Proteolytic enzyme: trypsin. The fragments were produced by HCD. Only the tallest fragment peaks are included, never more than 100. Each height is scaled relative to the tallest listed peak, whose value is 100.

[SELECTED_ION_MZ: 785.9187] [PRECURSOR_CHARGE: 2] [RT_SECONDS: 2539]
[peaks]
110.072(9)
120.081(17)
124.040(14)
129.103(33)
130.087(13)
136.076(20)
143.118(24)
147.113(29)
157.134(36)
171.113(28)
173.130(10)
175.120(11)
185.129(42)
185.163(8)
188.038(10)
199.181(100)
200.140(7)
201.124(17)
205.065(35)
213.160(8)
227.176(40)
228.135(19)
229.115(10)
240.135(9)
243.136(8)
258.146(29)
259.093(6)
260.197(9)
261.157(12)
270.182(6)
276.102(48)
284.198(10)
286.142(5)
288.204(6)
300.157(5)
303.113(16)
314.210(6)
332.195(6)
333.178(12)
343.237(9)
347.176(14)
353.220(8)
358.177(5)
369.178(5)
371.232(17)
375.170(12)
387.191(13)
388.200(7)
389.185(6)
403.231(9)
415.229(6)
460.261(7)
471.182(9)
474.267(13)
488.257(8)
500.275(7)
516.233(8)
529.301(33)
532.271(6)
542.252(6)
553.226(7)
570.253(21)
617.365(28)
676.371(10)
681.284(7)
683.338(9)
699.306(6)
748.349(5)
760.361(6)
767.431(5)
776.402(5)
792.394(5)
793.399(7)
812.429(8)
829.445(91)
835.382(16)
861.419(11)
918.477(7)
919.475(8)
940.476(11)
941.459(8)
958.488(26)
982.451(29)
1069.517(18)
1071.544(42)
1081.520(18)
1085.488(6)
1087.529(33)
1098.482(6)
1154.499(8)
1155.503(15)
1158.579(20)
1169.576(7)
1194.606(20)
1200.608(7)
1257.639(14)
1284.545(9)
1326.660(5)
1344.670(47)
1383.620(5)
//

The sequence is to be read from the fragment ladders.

From precursor m/z 785.9187 and charge 2+, the neutral mass comes to 1569.823 Da.

Starting from water plus a proton (19.018), the y series reads from the C-terminus:
y1 147.113: +128.095 = K
y2 260.197: +113.084 = L/I
y ion 617.365: +357.168 = a gap, left open
y ion 829.445: +212.080 = a mass that would fit D + P
y ion 958.488: +129.043 = E
y ion 1087.529: +129.041 = E
y ion 1200.608: +113.079 = L/I
y ion 1257.639: +57.031 = G
y ion 1344.670: +87.031 = S
End of the y ladder to MH+: 226.16 = maybe L/I + L/I

The b-ion series, read from the N-terminus, with a start of 1.007 (one proton):
b2 227.176: +226.169 = maybe L/I + L/I
b3 314.210: +87.034 = S
b4 371.232: +57.022 = G

Partial sequence: [226.169]SGLEE[212.080][357.168]LK. Any L could be I.

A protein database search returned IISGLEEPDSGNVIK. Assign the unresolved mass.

- II: calculated 226.168, observed 226.169
- PD: calculated 212.080, observed 212.080
- SGNV: calculated 357.165, observed 357.168
Calculated mass 1569.825 Da; observed 1569.823 Da.

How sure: almost certain, 99%
Identified fragments: 129.10 is y1-H2O; 130.09 is y1-NH3; 147.11 is y1; 199.18 is a2; 227.18 is b2; 240.14 is internal ISG-H2O; 258.15 is internal ISG; 260.20 is y2; 300.16 is internal GLE; 314.21 is b3; 343.24 is a4; 353.22 is b4-H2O; 371.23 is b4; 387.19 is internal SGLE; 415.23 is y8++; 471.18 is internal PDSGN; 570.25 is internal PDSGNV; 617.37 is y6; 829.45 is y8; 940.48 is y9-H2O; 941.46 is y9-NH3; 958.49 is y9; 1069.52 is y10-H2O; 1087.53 is y10; 1200.61 is y11; 1257.64 is y12; 1326.66 is y13-H2O; 1344.67 is y13
Probable co-eluting peptide: GM[Oxidation]AVLVFSTDEAANK [z=2] - 205.07 is b2; 261.16 is y2; 276.10 is b3; 332.20 is y3; 375.17 is b4; 403.23 is y4; 488.26 is b5; 532.27 is y5; 748.35 is y7; 835.38 is y8; 982.45 is y9; 1081.52 is y10; 1194.61 is y11